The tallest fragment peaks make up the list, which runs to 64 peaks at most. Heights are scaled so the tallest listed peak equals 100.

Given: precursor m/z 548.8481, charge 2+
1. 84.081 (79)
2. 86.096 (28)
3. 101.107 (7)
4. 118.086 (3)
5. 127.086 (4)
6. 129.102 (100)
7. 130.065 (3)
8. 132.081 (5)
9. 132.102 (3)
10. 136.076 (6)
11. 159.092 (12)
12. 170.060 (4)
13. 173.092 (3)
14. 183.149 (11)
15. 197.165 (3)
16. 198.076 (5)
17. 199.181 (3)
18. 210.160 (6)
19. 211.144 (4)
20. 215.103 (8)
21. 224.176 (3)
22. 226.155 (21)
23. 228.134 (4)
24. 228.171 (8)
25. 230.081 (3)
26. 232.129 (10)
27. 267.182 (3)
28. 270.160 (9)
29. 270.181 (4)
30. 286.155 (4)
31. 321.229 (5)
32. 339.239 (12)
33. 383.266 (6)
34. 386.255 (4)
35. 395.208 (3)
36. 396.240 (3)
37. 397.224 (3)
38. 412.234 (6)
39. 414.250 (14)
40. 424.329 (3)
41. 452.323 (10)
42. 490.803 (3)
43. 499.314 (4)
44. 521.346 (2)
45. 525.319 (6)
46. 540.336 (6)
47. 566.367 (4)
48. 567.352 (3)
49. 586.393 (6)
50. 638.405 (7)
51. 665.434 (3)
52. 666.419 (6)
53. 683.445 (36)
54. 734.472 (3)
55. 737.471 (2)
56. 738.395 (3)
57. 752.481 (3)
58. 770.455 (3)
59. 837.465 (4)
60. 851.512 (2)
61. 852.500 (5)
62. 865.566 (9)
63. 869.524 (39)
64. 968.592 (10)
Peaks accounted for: 118.09 y1, 232.13 y2, 586.39 y5, 683.45 y6, 869.52 y7, 968.59 y8, 228.17 b2, 414.25 b3, 752.48 b6, 865.57 b7, 215.10 y2-NH3, 666.42 y6-NH3, 852.50 y7-NH3, 210.16 b2-H2O, 211.14 b2-NH3, 396.24 b3-H2O, 397.22 b3-NH3, 734.47 b6-H2O, 101.11 a1, 386.26 a3, 540.34 precursor-NH3²⁺, 339.24 int PKL, 412.23 int WPK, 452.32 int PKLL, 525.32 int WPKL, 566.37 int PKLLN, 84.08 K-NH3 immonium, 86.10 L/I immonium, 159.09 W immonium
Sequences that fit:
1) KVWPKLLNV 99%
PTMs: none; Share of listed intensity explained: 58%; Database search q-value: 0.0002; Protein: TBC1 domain family member 20 (TBC1D20, Q96BZ9); Protein positions: 68-76; Neutral mass: 1095.682 Da; Residues the ladder does not order: K5-L6

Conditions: Source organism: Homo sapiens. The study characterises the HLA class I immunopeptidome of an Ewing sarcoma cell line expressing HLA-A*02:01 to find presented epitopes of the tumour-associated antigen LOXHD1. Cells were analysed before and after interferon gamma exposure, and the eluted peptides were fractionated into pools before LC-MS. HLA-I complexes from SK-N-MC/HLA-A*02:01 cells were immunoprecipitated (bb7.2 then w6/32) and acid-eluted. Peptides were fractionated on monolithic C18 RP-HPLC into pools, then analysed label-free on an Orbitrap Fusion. Sample conditions: run type: fraction series; strain: SK-N-MC expressing HLA-A*02:01; material: cells; health: Ewing sarcoma; treatment: interferon gamma; dose: 100 IU/mL; time: 24 h; extract: HLA class I peptides (bb7.2 immunoprecipitation); fraction: 6. The peptides under study were measured in the absence of a protease digestion step. Peptides were fragmented with HCD and the spectra were recorded on Orbitrap Fusion.